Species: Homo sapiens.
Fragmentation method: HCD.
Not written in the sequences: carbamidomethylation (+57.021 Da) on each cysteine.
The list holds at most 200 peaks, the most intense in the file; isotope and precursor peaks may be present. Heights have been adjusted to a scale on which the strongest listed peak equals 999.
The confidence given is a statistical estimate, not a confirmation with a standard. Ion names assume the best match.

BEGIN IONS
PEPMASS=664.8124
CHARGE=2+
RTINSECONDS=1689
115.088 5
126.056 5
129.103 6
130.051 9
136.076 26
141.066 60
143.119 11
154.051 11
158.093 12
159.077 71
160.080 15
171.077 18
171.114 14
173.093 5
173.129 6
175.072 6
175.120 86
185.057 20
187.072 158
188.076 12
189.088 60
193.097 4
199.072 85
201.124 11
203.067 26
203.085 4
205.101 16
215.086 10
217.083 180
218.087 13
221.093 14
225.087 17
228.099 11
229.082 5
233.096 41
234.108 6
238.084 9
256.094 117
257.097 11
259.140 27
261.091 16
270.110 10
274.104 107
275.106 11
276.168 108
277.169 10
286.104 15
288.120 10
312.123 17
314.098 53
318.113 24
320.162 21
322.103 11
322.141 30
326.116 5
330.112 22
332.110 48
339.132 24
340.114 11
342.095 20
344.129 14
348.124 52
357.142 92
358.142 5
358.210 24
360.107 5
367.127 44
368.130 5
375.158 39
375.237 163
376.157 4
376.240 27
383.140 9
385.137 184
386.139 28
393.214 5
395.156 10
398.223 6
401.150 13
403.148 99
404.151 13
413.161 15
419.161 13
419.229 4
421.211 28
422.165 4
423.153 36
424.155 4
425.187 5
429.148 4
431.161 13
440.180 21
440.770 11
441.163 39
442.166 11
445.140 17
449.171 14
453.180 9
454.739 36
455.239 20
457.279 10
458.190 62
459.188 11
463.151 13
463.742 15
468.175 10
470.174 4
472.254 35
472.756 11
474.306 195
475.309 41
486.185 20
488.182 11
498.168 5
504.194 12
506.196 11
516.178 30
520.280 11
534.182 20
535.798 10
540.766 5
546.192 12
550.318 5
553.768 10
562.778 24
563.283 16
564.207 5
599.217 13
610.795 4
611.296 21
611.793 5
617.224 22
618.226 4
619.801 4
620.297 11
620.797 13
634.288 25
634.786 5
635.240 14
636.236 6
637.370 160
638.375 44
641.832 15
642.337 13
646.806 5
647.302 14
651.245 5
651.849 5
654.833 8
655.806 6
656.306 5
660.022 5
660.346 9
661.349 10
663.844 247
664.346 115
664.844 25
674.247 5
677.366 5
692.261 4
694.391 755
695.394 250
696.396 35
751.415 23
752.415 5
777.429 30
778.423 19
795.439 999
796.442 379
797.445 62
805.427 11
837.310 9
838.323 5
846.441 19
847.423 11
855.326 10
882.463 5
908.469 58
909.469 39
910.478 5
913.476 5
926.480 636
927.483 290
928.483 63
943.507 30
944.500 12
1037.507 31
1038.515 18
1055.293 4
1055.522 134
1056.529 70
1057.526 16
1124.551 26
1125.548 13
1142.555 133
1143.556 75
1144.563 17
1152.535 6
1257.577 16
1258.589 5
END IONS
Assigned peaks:
- Imm-Y, 136.076
- y1-NH3, 158.093
- a2, 159.077
- a2 iso1, 160.080
- VT-CO internal, 173.129
- DS-CO internal, 175.072
- y1, 175.120
- DS-H2O internal, 185.057
- b2, 187.072
- b2 iso1, 188.076
- SE-CO internal, 189.088
- GY-CO internal, 193.097
- SE-H2O internal, 199.072
- VT internal, 201.124
- DS internal, 203.067
- MT-CO internal, 205.101
- MT-H2O internal, 215.086
- SE internal, 217.083
- SE internal iso1, 218.087
- GY internal, 221.093
- MT internal, 233.096
- b3-H2O, 256.094
- b3-H2O iso1, 257.097
- y2-NH3, 259.140
- EM internal, 261.091
- b3, 274.104
- b3 iso1, 275.106
- y2, 276.168
- y2 iso1, 277.169
- DSE-H2O internal, 314.098
- GYV internal, 320.162
- TGY internal, 322.141
- SEM-H2O internal, 330.112
- DSE internal, 332.110
- SEM internal, 348.124
- y3-NH3, 358.210
- y3, 375.237
- y3 iso1, 376.240
- b4-H2O, 385.137
- b4-H2O iso1, 386.139
- y7^2+, 398.223
- b4, 403.148
- b4 iso1, 404.151
- EMTG internal, 419.161
- GYVV internal, 419.229
- TGYV internal, 421.211
- SEMT internal, 449.171
- MTGY internal, 453.180
- y8-H2O^2+, 454.739
- y8-H2O^2+ iso1, 455.239
- y4-NH3, 457.279
- DSEM internal, 463.151
- y8^2+, 463.742
- y4, 474.306
- y4 iso1, 475.309
- b5-H2O, 516.178
- y10-H2O^2+, 562.778
- y10-H2O^2+ iso1, 563.283
- b6-H2O, 617.224
- b6-H2O iso1, 618.226
- b6, 635.240
- y5, 637.370
- y5 iso1, 638.375
- precursor-H2O^2+, 655.806
- precursor-H2O^2+ iso1, 656.306
- b7-H2O, 674.247
- y6-NH3, 677.366
- b7, 692.261
- y6, 694.391
- y6 iso1, 695.394
- y6 iso2, 696.396
- y7-H2O, 777.429
- y7, 795.439
- y7 iso1, 796.442
- y7 iso2, 797.445
- b8-H2O, 837.310
- b8, 855.326
- y8-H2O, 908.469
- y8-H2O iso1, 909.469
- y8-H2O iso2, 910.478
- y8, 926.480
- y8 iso1, 927.483
- y8 iso2, 928.483
- y9-H2O, 1037.507
- y9-H2O iso1, 1038.515
- y9, 1055.522
- y9 iso1, 1056.529
- y9 iso2, 1057.526
- y10-H2O, 1124.551
- y10-H2O iso1, 1125.548
- y10, 1142.555
- y10 iso1, 1143.556
- y10 iso2, 1144.563
- y11, 1257.577
- y11 iso1, 1258.589
Best candidate: ADSEMTGYVVTR (prob. 99%)
Modified residues: none; Precursor mass error: +1.8 ppm; Matched intensity: 80%